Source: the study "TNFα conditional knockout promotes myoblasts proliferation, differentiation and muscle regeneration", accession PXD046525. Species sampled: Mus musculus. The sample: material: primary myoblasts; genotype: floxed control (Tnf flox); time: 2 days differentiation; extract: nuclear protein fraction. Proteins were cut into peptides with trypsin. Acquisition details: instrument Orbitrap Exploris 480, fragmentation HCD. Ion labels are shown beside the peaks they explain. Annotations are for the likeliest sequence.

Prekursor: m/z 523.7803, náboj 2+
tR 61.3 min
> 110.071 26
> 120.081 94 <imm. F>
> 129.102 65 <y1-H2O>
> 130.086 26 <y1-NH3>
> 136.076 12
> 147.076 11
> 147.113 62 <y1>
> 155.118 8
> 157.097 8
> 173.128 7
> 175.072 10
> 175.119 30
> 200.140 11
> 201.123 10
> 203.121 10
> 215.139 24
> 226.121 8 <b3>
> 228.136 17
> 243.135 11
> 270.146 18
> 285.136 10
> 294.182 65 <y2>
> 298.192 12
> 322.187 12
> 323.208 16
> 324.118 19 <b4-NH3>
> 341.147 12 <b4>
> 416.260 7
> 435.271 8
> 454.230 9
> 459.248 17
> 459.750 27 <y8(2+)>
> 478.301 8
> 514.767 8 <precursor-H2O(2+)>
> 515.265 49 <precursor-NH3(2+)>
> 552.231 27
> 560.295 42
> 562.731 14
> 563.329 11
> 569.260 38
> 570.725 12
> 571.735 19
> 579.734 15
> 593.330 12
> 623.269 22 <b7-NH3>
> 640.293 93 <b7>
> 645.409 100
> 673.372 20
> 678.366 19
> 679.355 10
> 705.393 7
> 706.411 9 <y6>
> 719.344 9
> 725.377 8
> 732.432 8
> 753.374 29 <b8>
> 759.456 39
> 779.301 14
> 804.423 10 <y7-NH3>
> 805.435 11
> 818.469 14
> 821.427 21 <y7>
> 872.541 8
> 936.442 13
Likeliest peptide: GAPN(+0.98)ADLIFK
Match probability: 0.99
Lower-ranked matches: none close
Mods: deamidation on N4; Theoretical neutral mass: 1045.5444 Da; Protein: Regulator of nonsense transcripts 2 (Upf2, A2AT37); Measured neutral mass: 1045.546 Da; Residues whose order the peaks leave open: G1-A2, A5-L7